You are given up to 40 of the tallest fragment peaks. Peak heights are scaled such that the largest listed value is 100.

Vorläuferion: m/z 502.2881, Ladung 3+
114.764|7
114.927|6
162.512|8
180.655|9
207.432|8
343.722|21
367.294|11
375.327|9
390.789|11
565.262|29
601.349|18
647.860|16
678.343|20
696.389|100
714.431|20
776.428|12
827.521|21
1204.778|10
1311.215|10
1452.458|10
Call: IPLRYAILMQMR
Probability: 90%
Elemental formula: C68H117N19O15S2; Error: +0.4 ppm; Cleavages seen: 5 of 11; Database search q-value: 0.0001
Interpreted peaks: 565.26 y4 | 601.35 internal PLRYA | 647.86 y10++ | 678.34 y5 | 696.39 y11++ | 714.43 b6 | 827.52 b7

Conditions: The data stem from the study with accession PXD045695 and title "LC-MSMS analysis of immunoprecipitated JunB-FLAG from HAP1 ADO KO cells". Biological source: Homo sapiens. Experimental condition: strain: HAP1; material: cells; genotype: ADO knockout, transfected with JUNB-FLAG plasmid; health: chronic myelogenous leukemia derived cell line; treatment: non-targeting control siRNA; dose: 25 nM siRNA; medium: IMDM; extract: JUNB-FLAG immunoprecipitation (Flag-Trap), Arg-C digest. Fragmentation by HCD; spectra measured on Orbitrap Eclipse.